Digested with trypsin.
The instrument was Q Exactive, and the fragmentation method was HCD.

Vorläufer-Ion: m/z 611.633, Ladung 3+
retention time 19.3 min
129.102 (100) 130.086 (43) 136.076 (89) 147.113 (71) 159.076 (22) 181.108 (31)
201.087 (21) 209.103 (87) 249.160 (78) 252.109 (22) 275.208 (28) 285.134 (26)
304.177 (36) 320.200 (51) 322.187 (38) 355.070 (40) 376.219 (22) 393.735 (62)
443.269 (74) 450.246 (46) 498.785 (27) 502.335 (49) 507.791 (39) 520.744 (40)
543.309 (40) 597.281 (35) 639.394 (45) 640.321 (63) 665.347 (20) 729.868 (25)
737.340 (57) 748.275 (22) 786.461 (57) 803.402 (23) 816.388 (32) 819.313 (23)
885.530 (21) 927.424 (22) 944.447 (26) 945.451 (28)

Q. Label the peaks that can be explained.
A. 147.113 y1; 275.208 y2; 502.335 y4; 639.394 y5; 320.200 y5^2; 786.461 y6; 393.735 y6^2; 885.530 y7; 443.269 y7^2; 507.791 y8^2; 543.309 y9^2; 209.103 b2; 322.187 b3; 450.246 b4; 597.281 b5; 748.275 b6; 819.313 b7; 129.102 y1-H2O; 130.086 y1-NH3; 498.785 y8-H2O^2; 304.177 b3-H2O; 181.108 a2; 201.087 internal-AE; 252.109 internal-HN; 285.134 internal-FH

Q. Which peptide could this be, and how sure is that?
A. HALQM(+15.99)C(+47.98)AEVFHNLKK
Reliability: 0.90

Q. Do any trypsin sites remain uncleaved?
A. Uncut after K14; total 1.

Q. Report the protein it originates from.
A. Enolase (eno, A3DBQ5, Acetivibrio thermocellus), residues 180 to 194.

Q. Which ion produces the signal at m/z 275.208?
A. The peak at m/z 275.208 is assigned to y2, which represents the last 2 residues (KK), charge 1+.

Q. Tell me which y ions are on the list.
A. y1, y2, y4, y5, y6, y7, y8 and y9.